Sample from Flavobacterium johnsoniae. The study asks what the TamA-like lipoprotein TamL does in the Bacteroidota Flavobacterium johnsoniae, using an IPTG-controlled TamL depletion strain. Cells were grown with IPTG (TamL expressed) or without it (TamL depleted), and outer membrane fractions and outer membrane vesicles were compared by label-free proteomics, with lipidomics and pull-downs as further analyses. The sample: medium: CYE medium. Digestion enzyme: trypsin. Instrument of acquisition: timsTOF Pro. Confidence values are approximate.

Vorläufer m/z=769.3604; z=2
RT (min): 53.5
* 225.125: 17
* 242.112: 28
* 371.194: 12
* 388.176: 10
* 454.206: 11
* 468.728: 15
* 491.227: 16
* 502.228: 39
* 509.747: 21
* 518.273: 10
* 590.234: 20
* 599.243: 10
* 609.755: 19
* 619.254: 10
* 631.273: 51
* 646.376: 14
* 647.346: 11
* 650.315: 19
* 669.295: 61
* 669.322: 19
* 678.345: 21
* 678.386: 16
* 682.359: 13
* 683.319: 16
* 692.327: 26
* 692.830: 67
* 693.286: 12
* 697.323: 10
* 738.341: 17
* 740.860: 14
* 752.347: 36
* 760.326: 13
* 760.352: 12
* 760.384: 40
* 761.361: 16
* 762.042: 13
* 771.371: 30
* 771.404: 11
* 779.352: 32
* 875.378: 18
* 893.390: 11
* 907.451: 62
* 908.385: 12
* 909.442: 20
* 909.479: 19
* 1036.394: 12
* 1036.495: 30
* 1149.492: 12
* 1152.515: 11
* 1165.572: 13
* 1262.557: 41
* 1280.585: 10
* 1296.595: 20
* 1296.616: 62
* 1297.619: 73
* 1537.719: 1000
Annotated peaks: 518.273 is y4, 760.384 is y6, 907.451 is y7, 1036.495 is y8, 1296.616 is y10, 692.327 is y11 2+, 242.112 is b3, 502.228 is b5, 631.273 is b6, 1149.492 is b10, 1262.557 is b11, 509.747 is y8-H2O 2+, 683.319 is y11-H2O 2+, 760.326 is b7-H2O, 760.352 is parent-H2O 2+, 1537.719 is parent, 371.194 is internal-QEL, 1297.619 is y10 isotope
Top hit: PGSPYEFNQELEK
Estimated confidence: 0.99
Other possibilities: -
Formula: C69H100N16O24; Precursor error: -2.2 ppm; Explained intensity: 69%; Backbone bonds with an ion: 8 of 12; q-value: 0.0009; Protein match: succinate dehydrogenase (SAMN05444388_109143, A0A1M5S6G5); Organism: Flavobacterium johnsoniae; Peptide ends: one end was not made by the enzyme; Residues whose order the peaks leave open: P1-G2, P4-Y5, N8-Q9, E12-K13